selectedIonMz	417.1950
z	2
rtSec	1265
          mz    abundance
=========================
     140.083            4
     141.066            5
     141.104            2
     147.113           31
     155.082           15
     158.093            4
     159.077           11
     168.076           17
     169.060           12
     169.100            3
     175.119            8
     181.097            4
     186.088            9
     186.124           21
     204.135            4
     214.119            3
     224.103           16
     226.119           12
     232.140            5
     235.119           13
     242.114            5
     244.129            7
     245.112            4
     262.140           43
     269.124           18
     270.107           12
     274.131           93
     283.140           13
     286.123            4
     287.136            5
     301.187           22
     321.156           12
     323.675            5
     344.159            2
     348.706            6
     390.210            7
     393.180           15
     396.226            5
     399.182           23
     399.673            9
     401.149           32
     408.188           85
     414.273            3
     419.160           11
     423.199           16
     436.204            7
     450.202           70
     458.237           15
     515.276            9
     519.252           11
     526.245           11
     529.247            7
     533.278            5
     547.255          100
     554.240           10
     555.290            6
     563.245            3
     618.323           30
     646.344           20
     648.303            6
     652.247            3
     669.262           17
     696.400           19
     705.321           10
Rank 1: QGTPGMDK
Estimated confidence: 99%
Modifications: none; Theoretical neutral mass: 832.3749 Da; Error: +0.7 ppm; Share of listed intensity explained: 65%; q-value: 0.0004; Residues the ladder does not order: none
Fragment annotation: 141.066 (GT-H2O internal), 147.113 (y1), 155.082 (PG internal), 158.093 (a2), 159.077 (GT internal), 168.076 (b2-H2O), 169.060 (b2-NH3), 186.088 (b2), 244.129 (y2-H2O), 245.112 (y2-NH3), 262.140 (y2), 269.124 (b3-H2O), 270.107 (b3-NH3), 274.131 (y5 2+), 286.123 (PGM internal), 287.136 (b3), 344.159 (y7-H2O 2+), 393.180 (y3), 401.149 (PGMD internal), 408.188 (parent-H2O 2+), 423.199 (b5-H2O), 450.202 (y4), 529.247 (y5-H2O), 547.255 (y5), 554.240 (b6-H2O), 648.303 (y6), 669.262 (b7-H2O), 705.321 (y7)

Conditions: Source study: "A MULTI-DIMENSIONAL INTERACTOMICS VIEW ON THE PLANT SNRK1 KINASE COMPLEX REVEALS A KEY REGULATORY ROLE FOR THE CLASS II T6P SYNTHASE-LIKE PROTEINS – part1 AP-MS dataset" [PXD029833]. The sample was prepared from Arabidopsis thaliana. Proteolytic enzyme: trypsin.